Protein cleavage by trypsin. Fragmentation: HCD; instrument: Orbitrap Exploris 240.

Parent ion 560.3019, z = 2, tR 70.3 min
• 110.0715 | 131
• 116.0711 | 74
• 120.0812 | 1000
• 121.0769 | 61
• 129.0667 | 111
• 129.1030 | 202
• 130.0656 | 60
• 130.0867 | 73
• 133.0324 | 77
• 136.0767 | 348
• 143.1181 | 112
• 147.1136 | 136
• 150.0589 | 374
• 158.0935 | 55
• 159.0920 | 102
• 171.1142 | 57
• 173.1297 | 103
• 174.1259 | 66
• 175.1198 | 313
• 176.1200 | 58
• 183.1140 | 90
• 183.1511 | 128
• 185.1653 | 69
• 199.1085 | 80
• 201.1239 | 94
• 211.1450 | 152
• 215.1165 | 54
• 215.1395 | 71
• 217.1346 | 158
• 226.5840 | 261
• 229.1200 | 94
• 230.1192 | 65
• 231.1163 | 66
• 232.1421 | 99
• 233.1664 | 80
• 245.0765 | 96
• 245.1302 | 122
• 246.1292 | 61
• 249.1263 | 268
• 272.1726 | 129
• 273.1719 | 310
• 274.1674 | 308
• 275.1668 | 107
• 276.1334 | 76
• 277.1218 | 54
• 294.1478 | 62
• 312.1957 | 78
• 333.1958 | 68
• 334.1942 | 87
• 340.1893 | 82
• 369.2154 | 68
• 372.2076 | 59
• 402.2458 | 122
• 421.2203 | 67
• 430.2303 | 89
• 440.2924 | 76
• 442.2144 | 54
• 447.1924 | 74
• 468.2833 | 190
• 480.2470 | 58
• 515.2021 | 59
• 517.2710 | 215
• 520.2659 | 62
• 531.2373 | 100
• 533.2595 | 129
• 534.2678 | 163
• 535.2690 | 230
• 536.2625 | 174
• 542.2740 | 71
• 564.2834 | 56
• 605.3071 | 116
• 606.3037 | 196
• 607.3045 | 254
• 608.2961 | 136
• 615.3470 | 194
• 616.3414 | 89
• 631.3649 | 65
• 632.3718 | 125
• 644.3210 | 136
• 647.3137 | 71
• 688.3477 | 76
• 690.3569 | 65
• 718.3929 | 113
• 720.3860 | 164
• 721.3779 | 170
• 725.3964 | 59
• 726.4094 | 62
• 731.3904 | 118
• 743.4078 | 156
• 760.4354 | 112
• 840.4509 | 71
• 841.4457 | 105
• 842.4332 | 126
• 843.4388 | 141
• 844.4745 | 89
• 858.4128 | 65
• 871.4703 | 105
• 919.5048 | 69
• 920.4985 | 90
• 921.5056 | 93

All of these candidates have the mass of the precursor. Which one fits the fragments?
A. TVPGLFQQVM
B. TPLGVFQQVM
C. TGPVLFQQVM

Option: B; peptide: TPLGVFQQVM. Ion matches (b and y): 7 for A, 9 for B and 6 for C.

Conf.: high, 99%
Ions assigned:
120.0812 immonium F
150.0589 y1+
171.1142 a2+
199.1085 b2+
231.1163 y2-H2O+
249.1263 y2+
312.1957 b3+
369.2154 b4+
468.2833 b5+
615.3470 b6+
725.3964 b7-H2O+
743.4078 b7+
871.4703 b8+